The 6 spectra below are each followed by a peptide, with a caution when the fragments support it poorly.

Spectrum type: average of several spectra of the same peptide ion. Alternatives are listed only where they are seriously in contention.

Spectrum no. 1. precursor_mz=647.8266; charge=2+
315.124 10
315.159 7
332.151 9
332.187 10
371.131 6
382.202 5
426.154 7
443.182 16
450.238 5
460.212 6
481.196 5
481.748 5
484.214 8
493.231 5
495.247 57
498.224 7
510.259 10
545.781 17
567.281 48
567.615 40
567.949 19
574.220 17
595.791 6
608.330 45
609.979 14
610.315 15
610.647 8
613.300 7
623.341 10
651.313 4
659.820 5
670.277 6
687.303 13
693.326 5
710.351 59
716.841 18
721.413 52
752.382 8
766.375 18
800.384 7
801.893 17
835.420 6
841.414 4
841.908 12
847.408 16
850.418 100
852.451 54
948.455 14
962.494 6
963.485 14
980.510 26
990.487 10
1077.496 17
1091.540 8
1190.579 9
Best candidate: ADQQMLIYQGK
ID confidence: almost certain
Runners-up: none in contention
Calculated monoisotopic mass: 1293.6387 Da
Explained peaks: 315.124 (b_3), 315.159 (y_3-NH3), 332.187 (y_3), 426.154 (b_4-NH3), 443.182 (b_4), 495.247 (y_4), 574.220 (b_5), 608.330 (y_5), 670.277 (b_6-NH3), 687.303 (b_6), 721.413 (y_6), 800.384 (b_7), 835.420 (y_7-NH3), 852.451 (y_7), 963.485 (y_8-NH3), 980.510 (y_8)

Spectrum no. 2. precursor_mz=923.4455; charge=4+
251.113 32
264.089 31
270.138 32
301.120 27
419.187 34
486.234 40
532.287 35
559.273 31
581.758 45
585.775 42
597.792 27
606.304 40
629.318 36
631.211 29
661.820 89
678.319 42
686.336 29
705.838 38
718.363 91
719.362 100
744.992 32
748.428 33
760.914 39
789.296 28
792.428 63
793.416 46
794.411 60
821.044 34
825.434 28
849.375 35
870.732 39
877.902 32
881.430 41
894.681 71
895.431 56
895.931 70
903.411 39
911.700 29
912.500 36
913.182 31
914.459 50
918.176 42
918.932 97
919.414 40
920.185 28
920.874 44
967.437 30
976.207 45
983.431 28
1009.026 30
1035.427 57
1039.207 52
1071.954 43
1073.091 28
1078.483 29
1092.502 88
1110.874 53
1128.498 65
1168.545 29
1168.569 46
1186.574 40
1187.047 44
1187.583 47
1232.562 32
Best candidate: DGLRPAETMITHIIEMEMDYINTSHPSFVGGTK
ID confidence: about even
Runners-up: none in contention
Explained peaks: 270.138 (b_5^2+), 486.234 (b_9^2+), 559.273 (y_11^2+), 661.820 (b_12^2+), 678.319 (y_7-NH3), 718.363 (b_13^2+), 792.428 (y_8), 894.681 (y_32^4+), 895.931 (b_16-H2O^2+), 918.932 (p-H2O^4+), 1071.954 (y_19^2+), 1092.502 (b_19^2+), 1128.498 (y_20^2+), 1168.569 (b_11-NH3)

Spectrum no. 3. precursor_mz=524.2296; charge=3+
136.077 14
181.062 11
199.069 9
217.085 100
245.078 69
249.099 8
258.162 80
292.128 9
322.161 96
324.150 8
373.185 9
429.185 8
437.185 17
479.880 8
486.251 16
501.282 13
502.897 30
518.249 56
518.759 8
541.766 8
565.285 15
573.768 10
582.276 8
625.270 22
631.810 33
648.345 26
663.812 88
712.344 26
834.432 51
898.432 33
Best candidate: DEYQHWFKDM[Oxidation]R
ID confidence: almost certain
Runners-up: none in contention
Calculated monoisotopic mass: 1569.6671 Da
Explained peaks: 136.077 (immonium Y), 217.085 (a_2), 245.078 (b_2), 258.162 (y_2-CH4SO), 292.128 (internal YQ), 322.161 (y_2), 324.150 (internal HW), 373.185 (y_3-CH4SO), 429.185 (internal YQH), 437.185 (y_3), 486.251 (y_7-CH4SO^2+), 501.282 (y_4-CH4SO), 502.897 (p-CH4SO^3+), 518.249 (y_7^2+), 518.759 (y_7^2+ 13C), 565.285 (y_4), 573.768 (y_8-NH3^2+), 582.276 (y_8^2+), 625.270 (b_9^2+), 631.810 (y_9-CH4SO^2+), 648.345 (y_5-CH4SO), 663.812 (y_9^2+), 712.344 (y_5), 834.432 (y_6-CH4SO), 898.432 (y_6)

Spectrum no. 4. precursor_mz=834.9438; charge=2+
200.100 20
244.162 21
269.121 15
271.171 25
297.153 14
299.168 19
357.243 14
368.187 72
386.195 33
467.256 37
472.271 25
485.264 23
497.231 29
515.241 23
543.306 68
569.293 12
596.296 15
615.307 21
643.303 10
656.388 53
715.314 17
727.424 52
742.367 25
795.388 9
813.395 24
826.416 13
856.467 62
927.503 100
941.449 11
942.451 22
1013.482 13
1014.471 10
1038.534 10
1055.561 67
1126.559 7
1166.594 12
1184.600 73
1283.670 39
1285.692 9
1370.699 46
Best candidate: AGAVSVEQAEAIADLPK
ID confidence: almost certain
Runners-up: none in contention
Calculated monoisotopic mass: 1667.8730 Da
Explained peaks: 200.100 (b_3), 244.162 (y_2), 271.171 (a_4), 299.168 (b_4), 357.243 (y_3), 368.187 (b_5-H2O), 386.195 (b_5), 467.256 (b_6-H2O), 472.271 (y_4), 485.264 (b_6), 543.306 (y_5), 596.296 (b_7-H2O), 656.388 (y_6), 727.424 (y_7), 742.367 (b_8), 795.388 (b_9-H2O), 813.395 (b_9), 826.416 (p-NH3^2+), 856.467 (y_8), 927.503 (y_9), 942.451 (b_10), 1013.482 (b_11), 1014.471 (b_11 13C), 1038.534 (y_10-NH3), 1055.561 (y_10), 1126.559 (b_12), 1166.594 (y_11-H2O), 1184.600 (y_11), 1283.670 (y_12), 1370.699 (y_13)

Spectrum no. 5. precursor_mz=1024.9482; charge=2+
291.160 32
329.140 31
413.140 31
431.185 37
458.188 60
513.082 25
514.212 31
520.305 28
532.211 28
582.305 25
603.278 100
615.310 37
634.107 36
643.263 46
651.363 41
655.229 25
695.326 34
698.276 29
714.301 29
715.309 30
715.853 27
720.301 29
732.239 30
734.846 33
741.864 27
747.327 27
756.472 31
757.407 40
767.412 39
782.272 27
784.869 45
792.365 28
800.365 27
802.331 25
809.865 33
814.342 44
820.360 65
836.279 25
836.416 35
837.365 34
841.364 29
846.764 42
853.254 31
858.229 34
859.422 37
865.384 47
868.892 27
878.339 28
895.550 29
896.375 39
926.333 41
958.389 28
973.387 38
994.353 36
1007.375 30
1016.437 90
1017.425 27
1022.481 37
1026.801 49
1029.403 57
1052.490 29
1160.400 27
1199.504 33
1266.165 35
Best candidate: AADAEANAEDATVAEEEAGSK
ID confidence: highly likely
Runners-up: none in contention
Calculated monoisotopic mass: 2047.8818 Da
Explained peaks: 291.160 (y_3), 329.140 (b_4), 458.188 (b_5), 603.278 (y_6-NH3), 643.263 (b_7), 695.326 (y_14-NH3^2+), 714.301 (b_8), 802.331 (y_8-H2O), 820.360 (y_8), 896.375 (y_18^2+), 958.389 (b_10), 1016.437 (p-NH3^2+), 1029.403 (b_11)

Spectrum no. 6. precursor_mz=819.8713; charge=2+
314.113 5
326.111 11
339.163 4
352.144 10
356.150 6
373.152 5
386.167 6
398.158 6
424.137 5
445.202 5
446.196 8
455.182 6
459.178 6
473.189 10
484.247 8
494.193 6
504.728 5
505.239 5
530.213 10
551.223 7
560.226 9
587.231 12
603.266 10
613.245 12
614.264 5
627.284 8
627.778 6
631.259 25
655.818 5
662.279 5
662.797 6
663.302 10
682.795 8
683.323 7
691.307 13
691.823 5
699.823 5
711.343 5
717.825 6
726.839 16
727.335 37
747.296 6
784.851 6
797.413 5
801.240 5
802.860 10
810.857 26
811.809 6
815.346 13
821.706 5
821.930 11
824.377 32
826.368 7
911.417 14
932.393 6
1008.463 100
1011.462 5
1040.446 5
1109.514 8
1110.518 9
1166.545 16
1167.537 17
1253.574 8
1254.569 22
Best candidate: ADAGASGTPSPQDHAEK
ID confidence: almost certain
Runners-up: none in contention
Calculated monoisotopic mass: 1637.7281 Da
Explained peaks: 386.167 (b_5), 445.202 (a_6), 455.182 (b_6-H2O), 473.189 (b_6), 484.247 (y_4), 504.728 (y_9^2+), 505.239 (y_9^2+ 13C), 530.213 (b_7), 603.266 (a_8), 613.245 (b_8-H2O), 627.284 (y_12^2+), 627.778 (y_12^2+ 13C), 631.259 (b_8), 662.279 (internal PSPQDH), 662.797 (y_13^2+), 682.795 (y_14-NH3^2+), 691.307 (y_14^2+), 717.825 (y_15-H2O^2+), 726.839 (y_15^2+), 727.335 (y_6), 810.857 (p-H2O^2+), 815.346 (b_10), 824.377 (y_7), 911.417 (y_8), 1008.463 (y_9), 1040.446 (b_12), 1109.514 (y_10), 1110.518 (y_10 13C), 1166.545 (y_11), 1167.537 (y_11 13C), 1253.574 (y_12)

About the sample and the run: The sample is from Zea mays. Dissociation method: CID.